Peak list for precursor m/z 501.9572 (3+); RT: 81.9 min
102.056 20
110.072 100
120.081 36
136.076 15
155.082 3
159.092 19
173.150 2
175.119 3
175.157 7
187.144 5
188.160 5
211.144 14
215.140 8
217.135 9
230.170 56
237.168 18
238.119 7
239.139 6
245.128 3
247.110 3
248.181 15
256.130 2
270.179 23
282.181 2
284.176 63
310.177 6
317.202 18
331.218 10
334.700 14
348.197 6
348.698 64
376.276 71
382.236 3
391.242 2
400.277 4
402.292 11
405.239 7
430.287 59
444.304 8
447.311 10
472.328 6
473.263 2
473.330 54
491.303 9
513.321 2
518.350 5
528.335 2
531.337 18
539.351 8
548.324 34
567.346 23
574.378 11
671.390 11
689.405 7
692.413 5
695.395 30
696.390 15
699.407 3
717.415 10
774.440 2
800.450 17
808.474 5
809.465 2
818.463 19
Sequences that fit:
* (tmt)-SLHELFGDK(tmt) (firm, 99%)
Precursor mass error: -0.1 ppm; Matched intensity: 61%; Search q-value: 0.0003; Organism: Felis catus; Measured neutral mass: 1502.850 Da; Order not shown by the fragments: none
Assignments:
102.056 → immonium E
110.072 → immonium H
120.081 → immonium F
230.170 → intact tag
284.176 → b3²⁺
317.202 → b1
348.197 → y4²⁺
348.698 → b4²⁺
376.276 → y1
402.292 → a2
405.239 → b5²⁺
430.287 → b2
491.303 → y2
539.351 → a3
548.324 → y3
567.346 → b3
695.395 → y4
696.390 → b4
808.474 → y5
809.465 → b5

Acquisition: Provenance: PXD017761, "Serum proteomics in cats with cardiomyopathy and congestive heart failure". organism=Felis catus. The sample: material: serum. Digestion: trypsin. The instrument was Q Exactive.